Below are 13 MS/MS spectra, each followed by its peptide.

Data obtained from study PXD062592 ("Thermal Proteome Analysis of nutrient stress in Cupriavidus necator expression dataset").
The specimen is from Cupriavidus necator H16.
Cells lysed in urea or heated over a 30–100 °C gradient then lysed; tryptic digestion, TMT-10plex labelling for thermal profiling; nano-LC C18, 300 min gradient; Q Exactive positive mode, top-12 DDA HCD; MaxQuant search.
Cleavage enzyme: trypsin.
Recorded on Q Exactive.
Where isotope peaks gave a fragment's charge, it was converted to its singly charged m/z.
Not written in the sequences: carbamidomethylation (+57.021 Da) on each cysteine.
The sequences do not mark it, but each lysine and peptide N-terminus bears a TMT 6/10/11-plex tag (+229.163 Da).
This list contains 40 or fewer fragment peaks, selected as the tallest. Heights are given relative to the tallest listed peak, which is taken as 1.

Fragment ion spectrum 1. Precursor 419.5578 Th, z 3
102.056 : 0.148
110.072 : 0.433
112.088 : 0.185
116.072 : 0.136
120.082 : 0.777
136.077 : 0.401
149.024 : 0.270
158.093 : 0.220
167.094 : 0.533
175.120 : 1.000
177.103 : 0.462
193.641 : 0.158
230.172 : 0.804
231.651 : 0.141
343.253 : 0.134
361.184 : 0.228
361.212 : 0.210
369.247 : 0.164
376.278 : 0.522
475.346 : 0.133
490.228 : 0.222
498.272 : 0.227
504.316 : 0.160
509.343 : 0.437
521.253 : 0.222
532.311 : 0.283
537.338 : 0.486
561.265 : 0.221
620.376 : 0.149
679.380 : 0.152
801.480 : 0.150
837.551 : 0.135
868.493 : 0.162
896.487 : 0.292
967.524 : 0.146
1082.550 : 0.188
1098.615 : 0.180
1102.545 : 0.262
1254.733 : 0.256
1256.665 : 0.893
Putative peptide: RYFAEADR, 0.99
Formula: C53[13C]4H86N15[15N]O16
Intensity explained: 53%
Source protein: Small ribosomal subunit protein uS4 (rpsD, Q0K644)
Observed mass: 1255.652 Da
Residues whose order the peaks leave open: Y2-F3
Interpreted peaks:
immonium E 102.056
immonium R-NH3 112.088
immonium F 120.082
immonium Y 136.077
y1-NH3+ 158.093
y1+ 175.120
b1++ 193.641
whole tag 230.172
y3+ 361.184
y4+ 490.228
b2-NH3+ 532.311
y5+ 561.265
b3-NH3+ 679.380
a5+ 868.493
b5+ 896.487
b6+ 967.524
b7+ 1082.550
parent+ 1256.665

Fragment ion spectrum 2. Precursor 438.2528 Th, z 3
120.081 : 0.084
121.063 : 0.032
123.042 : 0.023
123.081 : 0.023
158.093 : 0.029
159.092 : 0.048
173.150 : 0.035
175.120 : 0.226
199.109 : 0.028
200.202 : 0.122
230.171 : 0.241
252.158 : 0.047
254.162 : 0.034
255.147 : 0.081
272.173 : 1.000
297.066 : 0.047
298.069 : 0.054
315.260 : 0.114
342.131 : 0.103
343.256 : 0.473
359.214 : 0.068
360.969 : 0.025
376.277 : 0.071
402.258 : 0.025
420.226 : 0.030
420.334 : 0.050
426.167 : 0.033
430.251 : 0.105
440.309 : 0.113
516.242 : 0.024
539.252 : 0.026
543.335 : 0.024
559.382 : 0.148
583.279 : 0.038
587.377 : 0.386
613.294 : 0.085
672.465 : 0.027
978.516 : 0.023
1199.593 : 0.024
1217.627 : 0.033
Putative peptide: LPFIPEDPR, 0.99
Formula: C59[13C]4H98N13[15N]O16
Intensity explained: 75%
Source protein: Dihydrolipoyl dehydrogenase (pdhL, Q0KBV8)
Observed mass: 1311.737 Da
Residues whose order the peaks leave open: E6-D7
Interpreted peaks:
immonium F 120.081
y1-NH3+ 158.093
y1+ 175.120
whole tag 230.171
y2-H2O+ 254.162
y2-NH3+ 255.147
y2+ 272.173
a1+ 315.260
int. PED 342.131
b1+ 343.256
b2+ 440.309
y4+ 516.242
a3+ 559.382
b3+ 587.377
y5+ 613.294

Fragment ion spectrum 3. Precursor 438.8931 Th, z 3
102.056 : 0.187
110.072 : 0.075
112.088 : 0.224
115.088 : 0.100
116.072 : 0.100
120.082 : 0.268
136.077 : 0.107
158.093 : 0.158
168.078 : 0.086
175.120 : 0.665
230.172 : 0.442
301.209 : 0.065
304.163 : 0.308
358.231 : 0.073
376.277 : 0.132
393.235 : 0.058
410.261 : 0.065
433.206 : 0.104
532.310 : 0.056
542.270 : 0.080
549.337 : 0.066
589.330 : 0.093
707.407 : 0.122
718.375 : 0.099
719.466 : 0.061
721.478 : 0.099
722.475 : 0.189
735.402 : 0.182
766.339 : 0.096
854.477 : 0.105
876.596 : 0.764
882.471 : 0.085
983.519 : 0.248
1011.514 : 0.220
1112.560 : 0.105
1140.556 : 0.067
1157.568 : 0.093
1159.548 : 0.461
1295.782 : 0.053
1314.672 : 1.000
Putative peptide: YRGEFEER, 0.99
Formula: C55[13C]4H88N15[15N]O18
Intensity explained: 67%
Observed mass: 1313.657 Da
Residues whose order the peaks leave open: G3-E4
Interpreted peaks:
immonium E 102.056
immonium R-NH3 112.088
immonium F 120.082
immonium Y 136.077
y1-NH3+ 158.093
y1+ 175.120
whole tag 230.172
y2+ 304.163
b1+ 393.235
y3+ 433.206
b2-NH3+ 532.310
b2+ 549.337
b3-NH3+ 589.330
a4+ 707.407
b4-NH3+ 718.375
b4+ 735.402
y6+ 766.339
a5+ 854.477
b5+ 882.471
a6+ 983.519
b6+ 1011.514
a7+ 1112.560
b7+ 1140.556
parent+ 1314.672

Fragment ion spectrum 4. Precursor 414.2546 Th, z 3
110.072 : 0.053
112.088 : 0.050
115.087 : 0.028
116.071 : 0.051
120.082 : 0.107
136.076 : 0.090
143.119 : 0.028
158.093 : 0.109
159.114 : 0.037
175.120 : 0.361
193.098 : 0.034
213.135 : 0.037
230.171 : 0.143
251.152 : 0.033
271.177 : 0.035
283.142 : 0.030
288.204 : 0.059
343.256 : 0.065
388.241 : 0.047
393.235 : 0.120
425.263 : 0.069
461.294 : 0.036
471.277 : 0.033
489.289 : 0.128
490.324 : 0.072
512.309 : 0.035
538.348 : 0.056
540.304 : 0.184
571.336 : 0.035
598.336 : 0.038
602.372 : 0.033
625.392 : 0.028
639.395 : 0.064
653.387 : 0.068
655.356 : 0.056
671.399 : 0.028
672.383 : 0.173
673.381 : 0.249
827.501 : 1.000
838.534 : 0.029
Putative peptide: GTTITLHLR, 0.90
Formula: C52[13C]4H98N15[15N]O15
Intensity explained: 33%
Source protein: Chaperone protein HtpG (htpG, Q0K8D7)
Observed mass: 1239.742 Da
Residues whose order the peaks leave open: G1-T2
Interpreted peaks:
immonium H 110.072
immonium R-NH3 112.088
y1-NH3+ 158.093
y1+ 175.120
y3++ 213.135
whole tag 230.171
y2-NH3+ 271.177
y2+ 288.204
b2+ 388.241
y3+ 425.263
a3+ 461.294
b3-H2O+ 471.277
b3+ 489.289
y4+ 538.348
b4+ 602.372
y5+ 639.395

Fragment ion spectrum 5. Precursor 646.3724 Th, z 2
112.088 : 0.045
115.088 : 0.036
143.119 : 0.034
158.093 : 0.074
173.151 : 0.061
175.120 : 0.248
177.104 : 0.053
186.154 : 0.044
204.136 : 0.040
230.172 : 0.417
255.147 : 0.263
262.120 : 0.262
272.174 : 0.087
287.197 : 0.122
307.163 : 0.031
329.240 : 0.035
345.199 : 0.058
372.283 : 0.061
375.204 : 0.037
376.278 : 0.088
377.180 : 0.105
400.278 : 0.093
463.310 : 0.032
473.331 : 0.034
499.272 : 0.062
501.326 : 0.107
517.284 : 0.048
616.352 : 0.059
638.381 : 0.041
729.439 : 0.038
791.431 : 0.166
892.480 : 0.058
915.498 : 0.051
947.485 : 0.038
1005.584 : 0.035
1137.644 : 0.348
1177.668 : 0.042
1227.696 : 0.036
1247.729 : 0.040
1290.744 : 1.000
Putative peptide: GITPACSK, 0.90
Formula: C50[13C]8H100N12[15N]2O16S
Intensity explained: 26%
Source protein: ABC transporter permease (H16_A0289, Q0KEY1)
Observed mass: 1290.730 Da
Residues whose order the peaks leave open: P4-C6
Interpreted peaks:
whole tag 230.172
b1+ 287.197
a2+ 372.283
y1+ 376.278
b2+ 400.278
y2+ 463.310
a3+ 473.331
b3+ 501.326
y5+ 791.431
y6+ 892.480

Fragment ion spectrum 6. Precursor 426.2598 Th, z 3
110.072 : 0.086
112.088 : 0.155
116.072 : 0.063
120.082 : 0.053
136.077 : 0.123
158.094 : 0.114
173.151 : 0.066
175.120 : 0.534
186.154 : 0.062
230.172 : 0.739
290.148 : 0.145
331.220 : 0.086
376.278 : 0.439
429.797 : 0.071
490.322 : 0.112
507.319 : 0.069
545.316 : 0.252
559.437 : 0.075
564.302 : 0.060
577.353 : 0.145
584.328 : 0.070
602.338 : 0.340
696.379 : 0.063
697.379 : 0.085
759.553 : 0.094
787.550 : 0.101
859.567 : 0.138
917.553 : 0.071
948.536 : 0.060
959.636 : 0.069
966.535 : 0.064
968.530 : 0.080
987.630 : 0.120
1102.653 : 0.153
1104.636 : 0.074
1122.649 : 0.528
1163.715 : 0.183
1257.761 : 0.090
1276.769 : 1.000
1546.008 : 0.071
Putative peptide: KSLAEDR, 0.95
Formula: C49[13C]8H99N13[15N]2O17
Intensity explained: 49%
Source protein: Fructose-bisphosphate aldolase, plasmid (cbbAP, Q59101)
Observed mass: 1275.758 Da
Residues whose order the peaks leave open: K1-L3
Interpreted peaks:
immonium R-NH3 112.088
y1-NH3+ 158.094
y1+ 175.120
whole tag 230.172
y2+ 290.148
b4++ 429.797
a1+ 559.437
a3+ 759.553
b3+ 787.550
a5+ 959.636
b5+ 987.630
b6+ 1102.653
parent+ 1276.769

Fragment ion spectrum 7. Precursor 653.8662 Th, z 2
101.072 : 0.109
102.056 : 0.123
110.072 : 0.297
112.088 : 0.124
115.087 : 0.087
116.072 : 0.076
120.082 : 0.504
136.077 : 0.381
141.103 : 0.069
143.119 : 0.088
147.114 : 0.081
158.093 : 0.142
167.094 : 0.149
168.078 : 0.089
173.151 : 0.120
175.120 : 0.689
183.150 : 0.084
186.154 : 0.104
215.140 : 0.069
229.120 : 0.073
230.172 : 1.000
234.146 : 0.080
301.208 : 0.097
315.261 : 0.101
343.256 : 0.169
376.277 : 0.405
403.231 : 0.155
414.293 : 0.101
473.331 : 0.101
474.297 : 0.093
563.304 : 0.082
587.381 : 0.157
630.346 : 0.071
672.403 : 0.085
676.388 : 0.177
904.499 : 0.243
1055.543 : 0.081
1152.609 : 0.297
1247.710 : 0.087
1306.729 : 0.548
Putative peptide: FGLELDLDR, 0.90
Formula: C56[13C]4H96N13[15N]O18
Intensity explained: 49%
Source protein: Aminopeptidase N (pepN, Q0KCX9)
Observed mass: 1305.718 Da
Residues whose order the peaks leave open: F1-E4, L5-D6, L7-D8
Interpreted peaks:
immonium E 102.056
immonium R-NH3 112.088
immonium F 120.082
y1-NH3+ 158.093
y1+ 175.120
whole tag 230.172
y3+ 403.231
b4+ 676.388
b6+ 904.499
parent+ 1306.729

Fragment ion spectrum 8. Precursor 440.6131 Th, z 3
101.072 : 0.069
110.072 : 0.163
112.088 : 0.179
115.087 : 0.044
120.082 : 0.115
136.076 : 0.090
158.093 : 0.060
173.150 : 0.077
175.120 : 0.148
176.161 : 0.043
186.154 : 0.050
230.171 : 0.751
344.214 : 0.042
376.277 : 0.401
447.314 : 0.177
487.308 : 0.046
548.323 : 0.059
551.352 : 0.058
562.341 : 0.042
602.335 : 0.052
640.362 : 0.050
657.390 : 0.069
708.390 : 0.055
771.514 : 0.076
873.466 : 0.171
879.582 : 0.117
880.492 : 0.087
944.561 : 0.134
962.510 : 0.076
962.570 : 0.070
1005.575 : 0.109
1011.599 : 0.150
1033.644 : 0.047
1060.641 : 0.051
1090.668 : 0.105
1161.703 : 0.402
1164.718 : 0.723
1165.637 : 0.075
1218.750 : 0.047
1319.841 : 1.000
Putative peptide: GGAKGDK, 0.90
Formula: C49[13C]12H105N12[15N]3O16
Intensity explained: 23%
Source protein: Sulfur oxidation protein (SoxZ) (soxZ, Q0K5U5)
Observed mass: 1318.817 Da
Residues whose order the peaks leave open: A3-K4, G5-D6
Interpreted peaks:
whole tag 230.171
b2+ 344.214
y1+ 376.277
y3+ 548.323
b6+ 944.561
y6+ 1033.644

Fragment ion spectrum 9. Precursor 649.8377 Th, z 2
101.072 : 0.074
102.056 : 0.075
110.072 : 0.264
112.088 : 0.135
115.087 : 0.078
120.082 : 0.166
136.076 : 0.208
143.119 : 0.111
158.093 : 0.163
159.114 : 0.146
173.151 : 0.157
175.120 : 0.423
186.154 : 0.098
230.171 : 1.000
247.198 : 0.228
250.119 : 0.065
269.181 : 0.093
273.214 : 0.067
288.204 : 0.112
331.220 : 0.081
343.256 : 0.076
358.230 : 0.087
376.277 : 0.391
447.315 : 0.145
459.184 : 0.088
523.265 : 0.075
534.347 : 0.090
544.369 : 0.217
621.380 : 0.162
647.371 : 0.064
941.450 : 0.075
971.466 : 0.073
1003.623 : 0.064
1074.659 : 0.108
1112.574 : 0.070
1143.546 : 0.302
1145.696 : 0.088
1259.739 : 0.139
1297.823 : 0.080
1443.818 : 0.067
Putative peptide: QAFAESFGGR, 0.90
Formula: C55[13C]4H88N15[15N]O17
Intensity explained: 38%
Source protein: Glucoamylase (H16_A0429, Q0KEJ2)
Observed mass: 1297.661 Da
Residues whose order the peaks leave open: A2-A4, S6-G9
Interpreted peaks:
immonium Q 101.072
immonium E 102.056
immonium R-NH3 112.088
immonium F 120.082
y1-NH3+ 158.093
y1+ 175.120
whole tag 230.171
b1+ 358.230
y5+ 523.265
b4+ 647.371
y9+ 941.450

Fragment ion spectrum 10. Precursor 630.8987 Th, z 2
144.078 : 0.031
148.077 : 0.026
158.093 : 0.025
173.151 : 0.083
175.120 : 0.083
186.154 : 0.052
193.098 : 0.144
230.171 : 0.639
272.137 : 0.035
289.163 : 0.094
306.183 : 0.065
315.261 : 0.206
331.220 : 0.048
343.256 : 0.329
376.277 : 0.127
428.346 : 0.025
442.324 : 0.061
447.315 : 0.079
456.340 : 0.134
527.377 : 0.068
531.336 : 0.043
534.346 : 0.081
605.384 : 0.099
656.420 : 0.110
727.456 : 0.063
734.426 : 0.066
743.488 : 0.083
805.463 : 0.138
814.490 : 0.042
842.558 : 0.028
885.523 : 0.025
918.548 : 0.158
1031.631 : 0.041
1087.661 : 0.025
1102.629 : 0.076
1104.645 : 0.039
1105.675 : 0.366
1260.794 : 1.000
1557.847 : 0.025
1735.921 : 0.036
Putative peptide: IIAEASAK, 0.99
Formula: C51[13C]8H103N11[15N]2O16
Intensity explained: 69%
Source protein: DNA-directed RNA polymerase subunit beta' (rpoC, Q0K607)
Observed mass: 1259.783 Da
Residues whose order the peaks leave open: none
Interpreted peaks:
whole tag 230.171
a1+ 315.261
b1+ 343.256
y1+ 376.277
a2+ 428.346
y2+ 447.315
b2+ 456.340
b3+ 527.377
y3+ 534.346
y4+ 605.384
b4+ 656.420
b5+ 727.456
y5+ 734.426
y6+ 805.463
b6+ 814.490
b7+ 885.523
y7+ 918.548
parent+ 1260.794

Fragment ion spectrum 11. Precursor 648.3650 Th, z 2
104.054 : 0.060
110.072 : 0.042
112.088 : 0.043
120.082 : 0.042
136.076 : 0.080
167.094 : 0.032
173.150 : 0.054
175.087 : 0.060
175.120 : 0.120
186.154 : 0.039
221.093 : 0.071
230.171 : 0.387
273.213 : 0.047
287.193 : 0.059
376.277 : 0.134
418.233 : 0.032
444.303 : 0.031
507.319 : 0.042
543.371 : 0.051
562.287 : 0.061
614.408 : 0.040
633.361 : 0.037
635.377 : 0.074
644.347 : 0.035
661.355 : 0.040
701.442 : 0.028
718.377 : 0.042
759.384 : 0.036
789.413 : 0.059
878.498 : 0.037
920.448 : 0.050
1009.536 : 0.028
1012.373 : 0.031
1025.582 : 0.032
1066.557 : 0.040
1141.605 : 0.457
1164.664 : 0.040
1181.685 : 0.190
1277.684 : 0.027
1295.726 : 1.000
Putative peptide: GMGSVGAMK, 0.99
Formula: C49[13C]8H100N12[15N]2O15S2
Intensity explained: 56%
Source protein: Inosine-5'-monophosphate dehydrogenase (guaB, Q0KA41)
Observed mass: 1294.715 Da
Residues whose order the peaks leave open: G3-S4
Interpreted peaks:
immonium M 104.054
whole tag 230.171
b1+ 287.193
y1+ 376.277
b2+ 418.233
y2+ 507.319
b4+ 562.287
a5+ 633.361
y4+ 635.377
b5+ 661.355
b6+ 718.377
b7+ 789.413
y7+ 878.498
b8+ 920.448
y8+ 1009.536
parent+ 1295.726

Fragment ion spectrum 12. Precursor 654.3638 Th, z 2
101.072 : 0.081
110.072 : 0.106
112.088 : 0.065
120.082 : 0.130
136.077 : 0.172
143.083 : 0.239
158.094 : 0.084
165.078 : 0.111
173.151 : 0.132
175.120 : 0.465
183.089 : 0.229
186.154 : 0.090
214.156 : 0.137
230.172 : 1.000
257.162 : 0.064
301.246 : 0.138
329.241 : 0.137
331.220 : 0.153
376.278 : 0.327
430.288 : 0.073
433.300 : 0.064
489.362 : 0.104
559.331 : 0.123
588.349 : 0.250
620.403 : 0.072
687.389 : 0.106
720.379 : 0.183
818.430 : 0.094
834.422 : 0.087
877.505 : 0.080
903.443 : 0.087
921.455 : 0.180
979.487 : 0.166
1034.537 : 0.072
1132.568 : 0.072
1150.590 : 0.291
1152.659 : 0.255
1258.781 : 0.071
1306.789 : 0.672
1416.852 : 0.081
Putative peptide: VFEDNSLVR, 0.99
Formula: C55[13C]4H95N14[15N]O18
Intensity explained: 44%
Source protein: Putative 4-hydroxy-4-methyl-2-oxoglutarate aldolase (H16_A2230, Q0K9J4)
Observed mass: 1306.713 Da
Residues whose order the peaks leave open: F2-D4
Interpreted peaks:
immonium R-NH3 112.088
immonium F 120.082
y1-NH3+ 158.094
y1+ 175.120
whole tag 230.172
y2-NH3+ 257.162
a1+ 301.246
b1+ 329.241
y5+ 588.349
b4+ 720.379
b5+ 834.422
b6-H2O+ 903.443
b6+ 921.455
y8+ 979.487
b7+ 1034.537

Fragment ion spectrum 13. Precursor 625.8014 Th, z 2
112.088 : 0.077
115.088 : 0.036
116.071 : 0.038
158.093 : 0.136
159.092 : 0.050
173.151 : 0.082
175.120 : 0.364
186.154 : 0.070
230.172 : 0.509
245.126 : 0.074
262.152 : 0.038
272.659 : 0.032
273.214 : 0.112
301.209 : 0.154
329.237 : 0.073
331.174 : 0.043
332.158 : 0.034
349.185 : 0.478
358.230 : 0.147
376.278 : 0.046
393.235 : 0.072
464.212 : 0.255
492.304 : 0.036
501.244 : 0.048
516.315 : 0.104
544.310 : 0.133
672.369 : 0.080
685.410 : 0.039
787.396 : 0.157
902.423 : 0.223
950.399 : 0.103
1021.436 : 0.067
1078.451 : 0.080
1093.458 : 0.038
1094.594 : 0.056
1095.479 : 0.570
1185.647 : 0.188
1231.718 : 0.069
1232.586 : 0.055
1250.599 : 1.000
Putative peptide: AGWQDDSSR, 0.99
Formula: C49[13C]4H80N15[15N]O19
Intensity explained: 72%
Source protein: Translation initiation factor IF-2 (infB, Q0K9B9)
Observed mass: 1249.588 Da
Residues whose order the peaks leave open: none
Interpreted peaks:
immonium R-NH3 112.088
y1-NH3+ 158.093
immonium W 159.092
y1+ 175.120
whole tag 230.172
y2-NH3+ 245.126
y2+ 262.152
a1+ 273.214
b1+ 301.209
y3-H2O+ 331.174
y3-NH3+ 332.158
y3+ 349.185
b2+ 358.230
y4+ 464.212
a3+ 516.315
b3+ 544.310
b4+ 672.369
b5+ 787.396
b6+ 902.423
y8+ 950.399
parent+ 1250.599